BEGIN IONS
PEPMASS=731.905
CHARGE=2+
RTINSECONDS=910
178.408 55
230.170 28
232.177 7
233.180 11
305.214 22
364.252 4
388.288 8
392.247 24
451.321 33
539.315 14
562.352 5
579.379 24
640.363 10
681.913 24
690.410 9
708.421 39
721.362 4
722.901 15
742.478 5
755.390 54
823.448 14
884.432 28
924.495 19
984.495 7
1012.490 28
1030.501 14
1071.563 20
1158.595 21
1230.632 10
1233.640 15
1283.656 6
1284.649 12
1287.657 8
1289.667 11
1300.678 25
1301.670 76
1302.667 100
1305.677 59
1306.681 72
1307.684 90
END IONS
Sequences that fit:
  (tmtpro)-SFTDEQK(tmtpro), almost certain, 99%
PTMs: a TMTpro tag on the N-terminus and a TMTpro tag on K7
Molecular formula: C52[13C]14H105N11[15N]4O21
Intensity explained: 36%
Cleavages seen: 6 of 6
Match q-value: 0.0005
Precursor neutral mass: 1461.795 Da
Specificity: one end was not made by the enzyme
Stretches of unproven order: none
Peak identities: 305.214 cleaved tag | 364.252 a1 | 392.247 b1 | 451.321 y1 | 539.315 b2 | 562.352 y2-NH3 | 579.379 y2 | 640.363 b3 | 690.410 y3-H2O | 708.421 y3 | 722.901 precursor-H2O++ | 755.390 b4 | 823.448 y4 | 884.432 b5 | 924.495 y5 | 984.495 a6 | 1012.490 b6 | 1071.563 y6

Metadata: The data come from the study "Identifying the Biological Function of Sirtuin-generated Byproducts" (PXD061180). Sample: Homo sapiens. Sample conditions: strain: HCT116; material: cell lysate; extract: soluble fraction after 48-58 °C heat gradient; multiplexed treatments: water control, O-acetyl-ADP-ribose, ADP-ribose, nicotinamide, NAD, AMP (1 mM each). Digestion: trypsin. The peptide ions were fragmented by HCD; the mass spectrometer was Orbitrap Fusion Lumos.